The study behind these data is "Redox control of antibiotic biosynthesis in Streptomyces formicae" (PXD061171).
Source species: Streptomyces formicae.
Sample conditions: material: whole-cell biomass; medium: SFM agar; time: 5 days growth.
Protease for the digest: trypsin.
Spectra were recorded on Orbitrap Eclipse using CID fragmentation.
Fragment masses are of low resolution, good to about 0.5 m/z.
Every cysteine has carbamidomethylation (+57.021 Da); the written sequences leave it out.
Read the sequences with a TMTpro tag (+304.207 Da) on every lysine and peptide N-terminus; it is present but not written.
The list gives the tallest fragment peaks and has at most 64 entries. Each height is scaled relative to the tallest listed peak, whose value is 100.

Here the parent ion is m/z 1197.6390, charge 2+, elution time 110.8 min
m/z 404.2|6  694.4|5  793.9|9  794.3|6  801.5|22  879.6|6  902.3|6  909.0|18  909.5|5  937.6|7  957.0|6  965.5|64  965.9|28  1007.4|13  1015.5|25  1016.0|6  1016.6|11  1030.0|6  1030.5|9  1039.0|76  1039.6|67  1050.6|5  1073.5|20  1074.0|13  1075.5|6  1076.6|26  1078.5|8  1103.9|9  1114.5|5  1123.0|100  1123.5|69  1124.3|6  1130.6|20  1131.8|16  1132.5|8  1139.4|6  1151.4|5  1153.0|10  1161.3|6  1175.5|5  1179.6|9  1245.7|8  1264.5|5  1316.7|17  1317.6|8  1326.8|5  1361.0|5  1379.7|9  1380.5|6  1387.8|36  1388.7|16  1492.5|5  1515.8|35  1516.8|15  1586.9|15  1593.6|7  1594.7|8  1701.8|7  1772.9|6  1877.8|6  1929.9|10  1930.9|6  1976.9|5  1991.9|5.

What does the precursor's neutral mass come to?
2393.263 Da [(m/z − 1.00728) × 2].

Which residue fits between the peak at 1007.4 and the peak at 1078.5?
The peaks are 71.1 apart, matching alanine (A) with residue mass 71.0.

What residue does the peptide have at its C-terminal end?
It is leucine or isoleucine (L/I).

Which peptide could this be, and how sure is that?
VLGQVTLDDAAQADDLFSVL
Certainty: confident

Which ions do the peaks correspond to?
b1 404.2
b5 801.5
y8 879.6
y9 1007.4
b7 1015.5
y10 1078.5
b8 1130.6
b8 iso1 1131.8
y11-NH3 1132.5
b9 1245.7
y12 1264.5
b10 1316.7
b10 iso1 1317.6
y13 1379.7
y13 iso1 1380.5
b11 1387.8
b11 iso1 1388.7
b12 1515.8
b12 iso1 1516.8
b13 1586.9
b14 1701.8
y18 1877.8
b16 1929.9
b16 iso1 1930.9